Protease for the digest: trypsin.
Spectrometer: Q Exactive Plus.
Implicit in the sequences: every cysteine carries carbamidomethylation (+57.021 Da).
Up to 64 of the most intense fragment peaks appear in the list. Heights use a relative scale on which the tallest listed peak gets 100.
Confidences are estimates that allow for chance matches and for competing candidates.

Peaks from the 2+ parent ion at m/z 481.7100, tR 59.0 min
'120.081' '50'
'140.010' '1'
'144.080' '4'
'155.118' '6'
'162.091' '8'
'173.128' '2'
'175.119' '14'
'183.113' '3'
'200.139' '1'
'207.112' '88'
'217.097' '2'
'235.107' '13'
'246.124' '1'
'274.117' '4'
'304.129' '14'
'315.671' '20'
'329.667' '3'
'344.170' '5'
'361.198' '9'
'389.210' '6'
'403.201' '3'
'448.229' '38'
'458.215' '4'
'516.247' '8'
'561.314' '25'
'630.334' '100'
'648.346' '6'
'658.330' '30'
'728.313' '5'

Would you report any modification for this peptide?
Yes, it carries phosphorylation on S3.

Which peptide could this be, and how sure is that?
1) SFS[Phospho]LSWR (prob. 99%)

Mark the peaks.
630.33 y5-98, 207.11 a2, 120.08 immonium F, 448.23 y3, 561.31 y4, 315.67 y5-98^2+, 175.12 y1, 304.13 b3-98, 235.11 b2, 361.20 y2, 344.17 y2-17, 728.31 y5, 274.12 int(SW), 217.10 b2-18, 246.12 int(SW-28)

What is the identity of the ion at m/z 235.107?
m/z 235.107 is labelled b2, which refers to the first 2 residues (SF), charge 1+.

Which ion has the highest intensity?
m/z 630.334, ion y5-98, the last 5 residues (SLSWR), charge 1+ after loss of phosphoric acid.